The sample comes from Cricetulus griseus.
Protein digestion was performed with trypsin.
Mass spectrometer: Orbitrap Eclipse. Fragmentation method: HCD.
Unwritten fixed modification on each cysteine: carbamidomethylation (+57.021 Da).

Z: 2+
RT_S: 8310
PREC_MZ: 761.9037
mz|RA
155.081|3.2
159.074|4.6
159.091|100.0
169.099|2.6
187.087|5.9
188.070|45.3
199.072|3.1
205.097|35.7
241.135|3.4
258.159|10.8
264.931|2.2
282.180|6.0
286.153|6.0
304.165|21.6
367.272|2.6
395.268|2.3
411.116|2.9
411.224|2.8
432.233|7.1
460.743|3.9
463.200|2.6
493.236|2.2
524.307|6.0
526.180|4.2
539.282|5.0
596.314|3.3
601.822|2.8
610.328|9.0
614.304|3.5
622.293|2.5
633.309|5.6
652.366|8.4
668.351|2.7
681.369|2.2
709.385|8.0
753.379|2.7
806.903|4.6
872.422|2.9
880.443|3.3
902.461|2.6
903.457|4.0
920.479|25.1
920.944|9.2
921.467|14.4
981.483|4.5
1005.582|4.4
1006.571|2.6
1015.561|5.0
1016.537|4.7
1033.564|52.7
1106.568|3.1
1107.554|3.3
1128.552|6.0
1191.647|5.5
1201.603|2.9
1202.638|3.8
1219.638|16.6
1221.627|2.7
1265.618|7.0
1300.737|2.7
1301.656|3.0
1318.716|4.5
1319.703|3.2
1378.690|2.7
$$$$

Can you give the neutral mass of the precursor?
Taking the proton mass 1.00728 off the m/z and then multiplying by 2 gives 1521.793 Da.

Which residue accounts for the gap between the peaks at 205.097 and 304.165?
The gap comes to 99.068. The residue that fits is valine (V), residue mass 99.068.

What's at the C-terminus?
It is tryptophan (W).

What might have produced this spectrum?
1. LPALEQGPGGLWVW: very strong

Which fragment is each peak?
{"159.09": "imm W", "1033.56": "b(11)", "205.10": "y(1)", "920.48": "b(10)", "304.17": "y(2)", "1219.64": "b(12)", "652.37": "b(6)", "709.39": "b(7)", "524.31": "b(5)", "1128.55": "y(10)", "286.15": "y(2)-18", "282.18": "b(3)", "187.09": "y(1)-18", "1191.65": "a(12)", "1015.56": "b(11)-18", "539.28": "int PALEQ", "1016.54": "b(11)-17", "1318.72": "b(13)", "903.46": "b(10)-17", "155.08": "int GP", "411.22": "int PALE", "902.46": "b(10)-18", "367.27": "a(4)", "395.27": "b(4)"}

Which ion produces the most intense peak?
m/z: 159.091 | Ion: imm W | Description: the immonium ion of tryptophan

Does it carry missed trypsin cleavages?
None were missed.

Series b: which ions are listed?
b3, b4, b5, b6, b7, b10, b11, b12 and b13.

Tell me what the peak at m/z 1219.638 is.
m/z 1219.638 is b(12): the first 12 residues (LPALEQGPGGLW), charge 1+.